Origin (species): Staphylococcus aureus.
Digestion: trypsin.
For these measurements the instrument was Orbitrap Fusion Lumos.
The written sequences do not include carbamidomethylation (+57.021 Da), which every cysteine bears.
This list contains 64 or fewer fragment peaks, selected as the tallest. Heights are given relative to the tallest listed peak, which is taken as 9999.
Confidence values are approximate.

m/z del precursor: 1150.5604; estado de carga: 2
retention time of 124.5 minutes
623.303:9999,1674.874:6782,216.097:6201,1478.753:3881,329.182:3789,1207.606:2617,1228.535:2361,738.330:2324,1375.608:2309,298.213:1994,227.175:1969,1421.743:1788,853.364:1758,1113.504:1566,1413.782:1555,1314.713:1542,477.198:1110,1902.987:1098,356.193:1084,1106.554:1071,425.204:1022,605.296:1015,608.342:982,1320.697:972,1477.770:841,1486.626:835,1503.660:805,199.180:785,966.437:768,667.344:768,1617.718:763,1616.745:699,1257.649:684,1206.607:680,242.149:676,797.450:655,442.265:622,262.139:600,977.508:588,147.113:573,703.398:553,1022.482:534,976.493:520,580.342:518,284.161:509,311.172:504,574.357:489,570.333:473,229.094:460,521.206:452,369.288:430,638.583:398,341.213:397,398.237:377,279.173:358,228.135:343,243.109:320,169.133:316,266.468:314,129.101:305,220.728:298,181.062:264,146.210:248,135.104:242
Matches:
* TNILQNLQFDFIDDPTYDK: 99%
Mods: none
Molecular formula: C104H154N24O35
Error: +2.3 ppm
Intensity explained: 53%
Backbone bonds with an ion: 15 of 18
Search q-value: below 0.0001
Stretches of unproven order: T1-N2, Q5-N6, P15-T16
Fragment assignments: 129.10 y1-H2O | 147.11 y1 | 216.10 b2 | 228.14 internal-NI | 242.15 internal-LQ | 243.11 internal-QN | 262.14 y2 | 311.17 b3-H2O | 329.18 b3 | 356.19 internal-LQN | 425.20 y3 | 442.27 b4 | 477.20 internal-DPTY | 605.30 y5-H2O | 623.30 y5 | 667.34 b6-NH3 | 738.33 y6 | 797.45 b7 | 853.36 y7 | 966.44 y8 | 1113.50 y9 | 1228.54 y10 | 1375.61 y11 | 1486.63 y12-NH3 | 1503.66 y12 | 1616.75 y13
Probable co-eluting peptide: ILAVGGNPVGTLTECLEQSIVK [z=2] - 227.18 b2 | 298.21 b3 | 574.36 y5 | 703.40 y6 | 1206.61 y10